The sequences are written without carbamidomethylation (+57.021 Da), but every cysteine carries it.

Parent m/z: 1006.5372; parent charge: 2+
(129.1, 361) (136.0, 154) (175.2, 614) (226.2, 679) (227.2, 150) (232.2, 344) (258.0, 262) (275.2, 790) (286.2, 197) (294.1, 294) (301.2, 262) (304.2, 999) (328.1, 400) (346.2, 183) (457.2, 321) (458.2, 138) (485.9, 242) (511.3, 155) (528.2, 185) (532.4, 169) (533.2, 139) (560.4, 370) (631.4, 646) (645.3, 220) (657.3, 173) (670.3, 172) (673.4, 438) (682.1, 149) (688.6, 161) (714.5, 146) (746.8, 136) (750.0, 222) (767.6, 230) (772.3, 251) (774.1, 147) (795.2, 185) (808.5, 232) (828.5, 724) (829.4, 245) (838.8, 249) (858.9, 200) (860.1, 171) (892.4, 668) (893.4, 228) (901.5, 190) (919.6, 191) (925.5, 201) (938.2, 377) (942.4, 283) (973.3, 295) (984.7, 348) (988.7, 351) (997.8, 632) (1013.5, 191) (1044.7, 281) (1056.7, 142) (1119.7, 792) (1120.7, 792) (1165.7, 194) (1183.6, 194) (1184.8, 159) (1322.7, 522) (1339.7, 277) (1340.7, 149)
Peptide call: HHATLIPLPGGTEIRDER, 90%
Modifications: none
Molecular formula: C87H142N28O27
Precursor error: -0.0 ppm
Explained intensity: 33%
Bonds covered: 7 of 17
Matched peaks: 175.2 = y1 | 275.2 = b2 | 286.2 = y2-H2O | 304.2 = y2 | 328.1 = b3-H2O | 346.2 = b3 | 532.4 = a5 | 560.4 = b5 | 670.3 = y12²⁺ or y5-H2O | 673.4 = b6 | 901.5 = y7-NH3 | 919.6 = b17²⁺ | 938.2 = y17²⁺ | 997.8 = prec-H2O²⁺ | 1322.7 = y12-NH3 | 1339.7 = y12 | 1340.7 = y12+i

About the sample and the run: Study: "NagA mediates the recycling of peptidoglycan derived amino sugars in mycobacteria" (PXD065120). Species sampled: Mycolicibacterium smegmatis. Whole-cell proteomics of Mycobacterium smegmatis wild type and a nagA deletion mutant grown in 7H9 medium to mid-exponential phase. The study asks how loss of the GlcNAc-6-P deacetylase NagA changes cell wall related protein abundance. Conditions of this sample: material: whole cells; medium: Middlebrook 7H9; time: mid-exponential phase (OD600 0.8); genotype: nagA deletion mutant. Proteins were proteolysed with trypsin. Measured on Orbitrap Fusion. Low-resolution MS/MS; allow 0.5 m/z on fragment masses.